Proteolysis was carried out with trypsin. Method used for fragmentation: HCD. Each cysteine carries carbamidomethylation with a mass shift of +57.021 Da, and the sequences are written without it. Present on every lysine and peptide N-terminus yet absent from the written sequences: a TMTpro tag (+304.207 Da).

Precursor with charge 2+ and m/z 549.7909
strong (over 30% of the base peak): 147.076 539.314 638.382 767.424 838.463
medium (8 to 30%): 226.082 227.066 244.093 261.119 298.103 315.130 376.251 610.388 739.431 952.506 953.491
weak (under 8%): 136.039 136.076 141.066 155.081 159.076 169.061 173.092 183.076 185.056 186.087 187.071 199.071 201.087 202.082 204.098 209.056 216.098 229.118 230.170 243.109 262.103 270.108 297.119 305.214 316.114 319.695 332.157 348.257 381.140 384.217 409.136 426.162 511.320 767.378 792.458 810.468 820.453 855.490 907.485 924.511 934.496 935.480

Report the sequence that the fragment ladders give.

Precursor at m/z 549.7909 and 2+, hence neutral mass 1097.567 Da.

The y series goes from the C-terminus, and its starting value is water plus a proton (19.018):
y1 147.076: +128.058 = Q
y2 261.119: +114.043 = N
y3 332.157: +71.038 = A
Spacing between the final y ion and MH+: 766.42 = a stretch of undetermined residues

From the N-terminus, the b series, with one proton (1.007) as its origin:
b1 376.251: +375.244 = A with the terminal +304.21
b2 539.314: +163.063 = Y
b3 638.382: +99.068 = V
b4 767.424: +129.042 = E
b5 838.463: +71.039 = A
b6 952.506: +114.043 = N
Beyond the last b ion, up to the whole peptide (MH+, less water): 128.06 = Q

The peptide assignment is AYVEANQ, for which the calculated mass is 1097.568 Da.

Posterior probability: 99%
Peak annotations: 136.08 immonium Y, 147.08 y1, 173.09 EA-CO internal, 183.08 EA-H2O internal, 186.09 AN internal, 201.09 EA internal, 229.12 VE internal, 243.11 y2-H2O, 244.09 y2-NH3, 261.12 y2, 305.21 tag ion, 315.13 y3-NH3, 332.16 y3, 348.26 a1, 376.25 b1, 511.32 a2, 539.31 b2, 610.39 a3, 638.38 b3, 739.43 a4, 767.42 b4, 810.47 a5, 820.45 b5-H2O, 838.46 b5, 924.51 a6, 934.50 b6-H2O, 935.48 b6-NH3, 952.51 b6